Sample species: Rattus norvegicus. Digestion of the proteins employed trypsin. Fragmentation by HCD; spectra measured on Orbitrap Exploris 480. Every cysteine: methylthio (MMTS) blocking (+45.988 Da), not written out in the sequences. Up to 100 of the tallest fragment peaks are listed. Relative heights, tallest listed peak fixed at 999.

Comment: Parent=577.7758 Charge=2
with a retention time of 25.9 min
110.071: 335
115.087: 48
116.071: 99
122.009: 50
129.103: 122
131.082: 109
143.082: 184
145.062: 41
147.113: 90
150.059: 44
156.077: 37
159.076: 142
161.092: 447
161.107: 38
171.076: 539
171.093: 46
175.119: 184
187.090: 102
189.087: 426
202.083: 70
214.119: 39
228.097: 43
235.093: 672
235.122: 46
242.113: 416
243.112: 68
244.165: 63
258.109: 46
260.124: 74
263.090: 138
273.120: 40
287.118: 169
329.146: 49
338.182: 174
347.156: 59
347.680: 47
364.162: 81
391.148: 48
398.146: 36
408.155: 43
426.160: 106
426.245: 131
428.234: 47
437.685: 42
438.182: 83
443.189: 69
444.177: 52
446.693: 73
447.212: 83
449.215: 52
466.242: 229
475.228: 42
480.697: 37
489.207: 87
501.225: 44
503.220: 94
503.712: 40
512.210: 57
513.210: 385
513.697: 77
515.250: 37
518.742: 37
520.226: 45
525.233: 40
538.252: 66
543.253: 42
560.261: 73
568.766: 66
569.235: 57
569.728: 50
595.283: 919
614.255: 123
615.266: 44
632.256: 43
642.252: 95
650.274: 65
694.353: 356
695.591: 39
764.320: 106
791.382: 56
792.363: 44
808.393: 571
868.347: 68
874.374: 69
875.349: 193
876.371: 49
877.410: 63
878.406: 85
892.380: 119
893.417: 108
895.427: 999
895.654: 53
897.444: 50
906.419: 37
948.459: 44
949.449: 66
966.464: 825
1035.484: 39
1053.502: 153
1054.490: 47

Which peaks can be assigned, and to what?
175.119 [y1] | 338.182 [y2] | 466.242 [y3] | 595.283 [y4] | 694.353 [y5] | 347.680 [y5++] | 808.393 [y6] | 895.427 [y7] | 966.464 [y8] | 1053.502 [y9] | 189.087 [b2] | 260.124 [b3] | 347.156 [b4] | 449.215 [y3-NH3] | 877.410 [y7-H2O] | 878.406 [y7-NH3] | 948.459 [y8-H2O] | 1035.484 [y9-H2O] | 518.742 [y9-NH3++] | 171.076 [b2-H2O] | 242.113 [b3-H2O] | 329.146 [b4-H2O] | 443.189 [b5-H2O] | 444.177 [b5-NH3] | 161.092 [a2] | 568.766 [p-H2O++] | 131.082 [int SA-CO] | 159.076 [int SA] | 202.083 [int SN] | 214.119 [int NV] | 258.109 [int EQ] | 273.120 [int ASN]

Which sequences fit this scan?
{"TSASNVEQYR": 0.99}

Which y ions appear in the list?
y1, y2, y3, y4, y5, y6, y7, y8 and y9.

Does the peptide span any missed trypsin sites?
No site was missed.

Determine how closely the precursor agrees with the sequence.
Using the theoretical m/z of 577.7755, one obtains an error of +0.6 ppm.